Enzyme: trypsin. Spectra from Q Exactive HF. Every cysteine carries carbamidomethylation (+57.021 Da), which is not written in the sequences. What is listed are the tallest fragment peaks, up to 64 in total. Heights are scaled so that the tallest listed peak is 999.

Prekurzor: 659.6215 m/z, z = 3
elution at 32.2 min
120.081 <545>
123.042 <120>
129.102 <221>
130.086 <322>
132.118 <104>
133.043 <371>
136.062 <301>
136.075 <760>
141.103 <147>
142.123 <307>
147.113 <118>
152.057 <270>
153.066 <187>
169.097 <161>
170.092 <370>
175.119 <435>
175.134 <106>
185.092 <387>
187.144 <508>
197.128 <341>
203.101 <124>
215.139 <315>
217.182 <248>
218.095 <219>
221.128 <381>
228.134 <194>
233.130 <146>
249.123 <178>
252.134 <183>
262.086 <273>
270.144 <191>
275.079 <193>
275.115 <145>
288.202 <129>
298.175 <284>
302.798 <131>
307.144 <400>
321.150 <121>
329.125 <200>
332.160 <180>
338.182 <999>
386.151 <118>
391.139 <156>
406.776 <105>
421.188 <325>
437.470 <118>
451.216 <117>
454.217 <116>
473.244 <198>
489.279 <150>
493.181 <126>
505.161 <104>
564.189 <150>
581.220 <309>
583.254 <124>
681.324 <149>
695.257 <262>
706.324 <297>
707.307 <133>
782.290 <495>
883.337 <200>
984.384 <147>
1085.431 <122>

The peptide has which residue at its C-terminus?
Lysine (K)

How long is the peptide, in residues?
It contains 17 residues.

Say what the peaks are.
120.081 (Imm-F); 129.102 (y1-H2O); 130.086 (y1-NH3); 133.043 (Imm-C(cam)); 147.113 (y1); 187.144 (a2); 197.128 (b2-H2O); 215.139 (b2); 252.134 (int PAT-H2O); 270.144 (int PAT); 298.175 (b3-H2O); 307.144 (y2); 329.125 (int CPA); 421.188 (y3); 451.216 (int TTFT); 564.189 (y4-NH3); 581.220 (y4); 695.257 (y5); 706.324 (b6-H2O); 782.290 (y6); 883.337 (y7); 984.384 (y8); 1085.431 (y9)

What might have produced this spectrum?
ITTFTCPATTTSNCNCK
Conf.: 0.99

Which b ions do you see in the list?
b2.

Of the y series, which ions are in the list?
y1, y2, y3, y4, y5, y6, y7, y8 and y9.